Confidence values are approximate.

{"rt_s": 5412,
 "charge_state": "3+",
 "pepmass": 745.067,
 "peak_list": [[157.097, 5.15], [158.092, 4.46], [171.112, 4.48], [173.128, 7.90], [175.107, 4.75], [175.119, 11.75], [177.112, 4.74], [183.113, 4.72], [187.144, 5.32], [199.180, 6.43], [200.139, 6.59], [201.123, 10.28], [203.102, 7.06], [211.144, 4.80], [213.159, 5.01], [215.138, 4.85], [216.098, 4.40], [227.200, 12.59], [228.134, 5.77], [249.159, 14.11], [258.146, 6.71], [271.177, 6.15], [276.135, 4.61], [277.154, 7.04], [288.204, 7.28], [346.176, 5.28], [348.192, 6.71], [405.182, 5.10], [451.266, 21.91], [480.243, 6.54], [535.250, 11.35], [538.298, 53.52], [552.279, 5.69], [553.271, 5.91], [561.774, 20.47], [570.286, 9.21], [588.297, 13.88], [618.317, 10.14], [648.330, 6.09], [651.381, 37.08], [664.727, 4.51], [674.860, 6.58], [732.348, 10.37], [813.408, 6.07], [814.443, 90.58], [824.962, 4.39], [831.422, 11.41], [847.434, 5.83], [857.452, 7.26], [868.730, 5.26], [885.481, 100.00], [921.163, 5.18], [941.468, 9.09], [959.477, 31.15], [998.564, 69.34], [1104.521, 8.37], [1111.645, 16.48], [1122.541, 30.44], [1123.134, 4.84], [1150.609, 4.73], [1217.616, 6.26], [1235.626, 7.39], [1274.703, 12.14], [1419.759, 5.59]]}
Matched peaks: 175.119 (y1+); 288.204 (y2+); 451.266 (y3+); 538.298 (y4+); 651.381 (y5+); 814.443 (y6+); 885.481 (y7+); 998.564 (y8+); 1111.645 (y9+); 1274.703 (y10+); 203.102 (b2+); 588.297 (b6+); 732.348 (b8+); 831.422 (b9+); 959.477 (b10+); 1122.541 (b11+); 1235.626 (b12+); 158.092 (y1-NH3+); 271.177 (y2-NH3+); 570.286 (b6-H2O+); 813.408 (b9-H2O+); 941.468 (b10-H2O+); 1104.521 (b11-H2O+); 1217.616 (b12-H2O+); 175.107 (a2+); 157.097 (int. GV); 173.128 (int. TV-CO); 183.113 (int. TV-H2O); 200.139 (int. VQ-CO); 201.123 (int. TV); 228.134 (int. VQ); 249.159 (int. YL-CO); 277.154 (int. YL); 348.192 (int. LAY)
Candidate peptides: {"TTGQTVSGVQYLLAYLSYIR": "99%"}
Modifications: none | Molecular formula: C102H161N25O31 | Monoisotopic mass: 2232.1790 Da | Protein match: Signal recognition particle subunit SRP68 (Srp68, Q9VSS2) | Protein positions: 337-356 | Taxon: Drosophila melanogaster | Observed mass: 2232.179 Da | Termini: one end was not made by the enzyme | Residues the ladder does not order: G3-V6, S7-G8

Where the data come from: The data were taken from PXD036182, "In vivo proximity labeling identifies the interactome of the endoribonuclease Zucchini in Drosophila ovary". Sample from Drosophila melanogaster. The sample: material: ovary; genotype: transgenic Zucchini-TurboID; treatment: bait: Zucchini-TurboID; extract: streptavidin-enriched biotinylated peptides. Digestion enzyme: trypsin. MS instrument: Orbitrap Eclipse | fragmentation: HCD.